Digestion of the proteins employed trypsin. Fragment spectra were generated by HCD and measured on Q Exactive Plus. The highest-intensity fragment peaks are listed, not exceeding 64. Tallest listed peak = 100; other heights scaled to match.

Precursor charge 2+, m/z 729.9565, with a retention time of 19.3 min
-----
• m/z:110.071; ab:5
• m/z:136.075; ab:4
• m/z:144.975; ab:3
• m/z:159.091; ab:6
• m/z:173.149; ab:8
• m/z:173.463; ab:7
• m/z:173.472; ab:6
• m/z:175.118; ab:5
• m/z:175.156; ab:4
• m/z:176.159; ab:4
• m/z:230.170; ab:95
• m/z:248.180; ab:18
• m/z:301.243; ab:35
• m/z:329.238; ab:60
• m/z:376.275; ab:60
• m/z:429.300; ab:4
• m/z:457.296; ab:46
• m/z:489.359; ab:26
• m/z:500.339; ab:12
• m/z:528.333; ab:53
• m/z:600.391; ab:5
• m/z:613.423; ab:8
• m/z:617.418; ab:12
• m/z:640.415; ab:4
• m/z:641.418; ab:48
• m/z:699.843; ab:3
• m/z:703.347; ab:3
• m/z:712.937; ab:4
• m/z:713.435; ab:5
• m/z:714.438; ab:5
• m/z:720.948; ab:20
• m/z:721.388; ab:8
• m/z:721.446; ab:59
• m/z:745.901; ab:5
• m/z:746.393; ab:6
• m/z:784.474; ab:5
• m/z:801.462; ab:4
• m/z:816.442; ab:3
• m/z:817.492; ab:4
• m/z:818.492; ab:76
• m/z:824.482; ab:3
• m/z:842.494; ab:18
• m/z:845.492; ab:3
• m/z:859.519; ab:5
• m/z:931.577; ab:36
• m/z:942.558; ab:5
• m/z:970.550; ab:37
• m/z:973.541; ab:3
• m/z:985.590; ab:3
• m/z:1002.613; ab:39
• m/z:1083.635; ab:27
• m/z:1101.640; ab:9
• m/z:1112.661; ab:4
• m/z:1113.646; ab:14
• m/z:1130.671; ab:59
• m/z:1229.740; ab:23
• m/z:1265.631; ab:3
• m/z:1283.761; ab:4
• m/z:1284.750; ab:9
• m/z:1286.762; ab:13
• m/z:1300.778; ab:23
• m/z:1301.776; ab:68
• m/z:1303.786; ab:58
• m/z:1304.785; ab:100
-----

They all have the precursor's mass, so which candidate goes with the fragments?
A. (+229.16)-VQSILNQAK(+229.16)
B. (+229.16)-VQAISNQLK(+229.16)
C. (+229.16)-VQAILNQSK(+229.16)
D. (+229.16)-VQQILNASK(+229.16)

Chosen: B ((+229.16)-VQAISNQLK(+229.16)).

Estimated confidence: 99%
Peak annotations:
230.17 → tag ion
301.24 → a1
329.24 → b1
376.28 → y1
429.30 → a2
457.30 → b2
489.36 → y2
500.34 → a3
528.33 → b3
600.39 → y3-NH3
613.42 → a4
617.42 → y3
641.42 → b4
714.44 → y4-NH3
720.95 → parent-H2O++
721.45 → parent-NH3++
801.46 → y5-NH3
818.49 → y5
824.48 → b6-H2O
842.49 → b6
931.58 → y6
942.56 → a7
970.55 → b7
985.59 → y7-NH3
1002.61 → y7
1083.64 → b8
1112.66 → y8-H2O
1113.65 → y8-NH3
1130.67 → y8